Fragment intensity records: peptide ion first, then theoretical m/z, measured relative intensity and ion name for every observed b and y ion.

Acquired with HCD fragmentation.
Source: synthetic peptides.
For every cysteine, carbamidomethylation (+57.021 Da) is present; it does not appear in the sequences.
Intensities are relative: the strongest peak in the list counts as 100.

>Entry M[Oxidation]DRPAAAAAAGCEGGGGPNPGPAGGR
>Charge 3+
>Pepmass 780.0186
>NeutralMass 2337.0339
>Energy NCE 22
m/z (Th)|Relative|annotation
175.119|2|y1
229.130|1|y5++
232.140|5|y2
289.162|15|y3
306.167|19|y7++
360.199|1|y4
365.171|1|b7++
400.690|6|b8++
411.714|16|y9++
419.171|2|b3
436.208|12|b9++
440.225|10|y10++
457.252|19|y5
468.736|9|y11++
471.727|11|b10++
497.247|8|y12++
500.237|8|b11++
514.273|6|y6
525.757|14|y13++
580.253|7|b12++
587.261|2|b5
590.279|7|y14++
611.326|100|y7
644.774|13|b13++
658.298|3|b6
670.294|8|y15++
673.285|9|b14++
698.805|11|y16++
701.796|9|b15++
725.369|2|y8
729.335|4|b7
730.306|15|b16++
734.323|7|y17++
758.817|26|b17++
769.842|3|y18++
800.372|9|b8
805.360|1|y19++
807.343|2|b18++
822.422|21|y9
840.879|1|y20++
864.365|76|b19++
871.409|12|b9
879.443|12|y10
912.891|4|b20++
936.465|9|y11
941.402|14|b21++
942.446|19|b10
989.928|1|b22++
993.486|8|y12
999.468|8|b11
1025.447|8|b23++
1050.508|19|y13
1053.958|4|b24++
1082.468|1|b25++
1159.498|4|b12
1179.550|6|y14
1288.541|6|b13
1339.581|3|y15
1345.562|4|b14
1396.602|4|y16
1402.584|4|b15
1459.605|6|b16
1516.627|6|b17
1727.722|4|b19

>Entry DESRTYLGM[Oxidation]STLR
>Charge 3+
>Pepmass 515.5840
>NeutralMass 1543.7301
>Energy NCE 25
m/z (Th)|Relative|annotation
175.119|7|y1
238.645|1|y4++
244.609|1|b4++
245.077|24|b2
288.203|7|y2
295.132|1|b5++
312.163|19|y5++
340.673|23|y6++
376.664|16|b6++
389.251|16|y3
397.215|17|y7++
433.206|12|b7++
461.717|13|b8++
476.283|74|y4
478.747|1|y8++
535.235|11|b9++
578.751|2|b10++
589.258|12|b5
607.322|7|y10++
623.318|27|y5
650.838|100|y11++
680.340|91|y6
715.359|4|y12++
752.321|68|b6
793.424|15|y7
865.405|25|b7
922.427|25|b8

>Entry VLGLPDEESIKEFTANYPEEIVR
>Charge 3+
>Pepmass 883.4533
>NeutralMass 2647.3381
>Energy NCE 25
m/z (Th)|Relative|annotation
175.119|9|y1
213.160|3|b2
270.181|4|b3
274.187|3|y2
371.708|21|y6++
383.265|4|b4
387.271|5|y3
453.240|7|y7++
516.314|6|y4
645.357|4|y5
669.838|1|y11++
742.409|100|y6
779.904|2|b14++
798.407|11|y13++
853.430|2|b8
854.949|4|y14++
872.444|3|b16++
898.465|8|y15++
905.473|22|y7
953.975|6|b17++
962.986|12|y16++
1019.516|23|y8
1090.553|16|y9
1191.600|17|y10
1338.669|10|y11
1467.711|8|y12
1595.806|3|y13

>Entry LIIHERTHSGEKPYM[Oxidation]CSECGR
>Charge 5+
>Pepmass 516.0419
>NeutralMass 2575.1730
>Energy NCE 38
m/z (Th)|Relative|annotation
175.119|19|y1
196.589|4|y3++
227.175|31|b2
232.140|37|y2
392.171|100|y3
477.318|2|b4
521.214|37|y4
588.218|5|y9++
608.246|22|y5
637.336|10|b11++
657.614|3|y16+++
700.628|5|y17+++
746.314|9|y18+++
768.276|18|y6
915.312|3|y7

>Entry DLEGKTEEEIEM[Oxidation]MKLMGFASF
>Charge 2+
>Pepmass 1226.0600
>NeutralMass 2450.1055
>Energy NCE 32
m/z (Th)|Relative|annotation
166.086|23|y1
229.118|100|b2
253.118|50|y2
358.161|65|b3
415.182|33|b4
543.277|37|b5
637.293|20|b11++
644.325|70|b6
659.286|38|y6
772.370|19|y7
773.368|55|b7
896.921|54|b15++
900.465|61|y8
902.410|47|b8
962.441|20|b16++
1031.453|72|b9
1047.483|37|y18++
1100.005|20|b19++
1143.521|19|b20++
1144.537|51|b10
1168.547|21|y20++
1178.541|25|y10
1273.579|35|b11
1307.583|21|y11